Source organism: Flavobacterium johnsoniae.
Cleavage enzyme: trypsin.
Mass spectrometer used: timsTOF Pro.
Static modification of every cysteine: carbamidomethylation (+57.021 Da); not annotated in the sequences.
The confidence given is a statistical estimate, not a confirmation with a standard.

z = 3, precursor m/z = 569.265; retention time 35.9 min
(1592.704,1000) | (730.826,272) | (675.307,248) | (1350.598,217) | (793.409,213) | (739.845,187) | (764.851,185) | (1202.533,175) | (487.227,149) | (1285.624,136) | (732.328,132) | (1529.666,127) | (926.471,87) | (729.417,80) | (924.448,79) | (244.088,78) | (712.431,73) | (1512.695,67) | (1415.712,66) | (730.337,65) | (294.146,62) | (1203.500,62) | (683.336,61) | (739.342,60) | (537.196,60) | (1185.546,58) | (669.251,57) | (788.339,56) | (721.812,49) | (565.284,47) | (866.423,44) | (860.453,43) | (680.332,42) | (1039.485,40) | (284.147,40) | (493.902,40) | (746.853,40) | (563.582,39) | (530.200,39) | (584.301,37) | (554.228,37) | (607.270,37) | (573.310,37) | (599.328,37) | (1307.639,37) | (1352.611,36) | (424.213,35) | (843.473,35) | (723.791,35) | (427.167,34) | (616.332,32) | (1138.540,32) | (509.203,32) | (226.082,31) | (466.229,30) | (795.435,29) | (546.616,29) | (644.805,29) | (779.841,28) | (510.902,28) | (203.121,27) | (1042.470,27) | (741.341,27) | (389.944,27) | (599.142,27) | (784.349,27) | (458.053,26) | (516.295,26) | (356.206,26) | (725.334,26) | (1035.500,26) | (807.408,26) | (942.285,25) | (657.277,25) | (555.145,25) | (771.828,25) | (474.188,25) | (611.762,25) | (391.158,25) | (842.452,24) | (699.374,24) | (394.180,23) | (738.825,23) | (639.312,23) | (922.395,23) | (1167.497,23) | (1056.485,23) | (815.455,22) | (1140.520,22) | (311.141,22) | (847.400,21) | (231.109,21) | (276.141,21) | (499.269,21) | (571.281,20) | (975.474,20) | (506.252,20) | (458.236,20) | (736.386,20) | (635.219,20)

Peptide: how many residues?
Its length is 13 residues.

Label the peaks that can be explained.
ion	m/z
y2	294.146
y5	680.332
y6	793.409
y7	924.448
y8	1039.485
y9	1202.533
y10^2	675.307
y11^2	739.342
y12	1592.704
y5-64	616.332
y7-64	860.453
y8-64	975.474
y9-64	1138.540
y11-18^2	730.337
y11-17^2	730.826
y12-17^2	788.339
b4-17	487.227
b12-17^2	771.828
precursor-17^3	563.582
int DQF	391.158

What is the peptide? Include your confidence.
{"IDQFYDMIEKEM(+15.99)K": "99%"}

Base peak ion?
The peak at m/z 1592.704 belongs to y12, i.e. the last 12 residues (DQFYDMIEKEMK), charge 1+.

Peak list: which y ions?
y2, y5, y6, y7, y8, y9, y10, y11 and y12.

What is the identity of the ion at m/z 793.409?
Assignment for m/z 793.409: y6, i.e. the last 6 residues (IEKEMK), charge 1+.

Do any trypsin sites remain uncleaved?
It contains 1, located after K10.